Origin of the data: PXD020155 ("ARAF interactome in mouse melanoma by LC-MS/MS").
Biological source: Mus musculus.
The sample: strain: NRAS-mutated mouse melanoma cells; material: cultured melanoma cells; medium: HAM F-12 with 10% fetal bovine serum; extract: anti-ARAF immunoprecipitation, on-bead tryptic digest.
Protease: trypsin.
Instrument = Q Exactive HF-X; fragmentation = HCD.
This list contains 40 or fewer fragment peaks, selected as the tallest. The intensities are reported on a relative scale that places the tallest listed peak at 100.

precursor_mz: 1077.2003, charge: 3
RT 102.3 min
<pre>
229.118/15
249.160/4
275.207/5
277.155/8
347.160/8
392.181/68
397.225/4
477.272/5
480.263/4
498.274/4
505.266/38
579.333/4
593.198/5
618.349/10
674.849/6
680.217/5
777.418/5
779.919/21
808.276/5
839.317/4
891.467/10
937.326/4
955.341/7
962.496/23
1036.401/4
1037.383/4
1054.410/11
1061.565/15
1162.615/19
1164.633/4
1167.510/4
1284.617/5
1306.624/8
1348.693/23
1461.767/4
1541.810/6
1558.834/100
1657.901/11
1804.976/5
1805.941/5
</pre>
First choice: DLYLISQM[+15.9949]DSDQFVPIWTVANMEEIKK (99%)
Modified residues: oxidation on M8; Precursor mass error: +2.1 ppm; Bonds covered: 15 of 26; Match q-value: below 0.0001; Protein match: La-related protein 4 (Larp4, Q8BWW4); Position in protein: 135-161; Organism: Mus musculus; Precursor neutral mass: 3228.579 Da; Order not fixed by the main ion series: D1-L2, S6-Q12, M22-I25
What each peak is: 229.118 -> b2; 249.160 -> int LY-28; 275.207 -> y2; 277.155 -> int LY; 392.181 -> b3; 397.225 -> int PIW; 477.272 -> a4; 498.274 -> int PIWT; 505.266 -> b4; 618.349 -> b5; 674.849 -> y11(2+); 777.418 -> y6; 779.919 -> y13(2+); 891.467 -> y7; 962.496 -> y8; 1061.565 -> y9; 1162.615 -> y10; 1306.624 -> y22(2+); 1348.693 -> y11; 1461.767 -> y12; 1541.810 -> y13-17; 1558.834 -> y13; 1657.901 -> y14; 1804.976 -> y15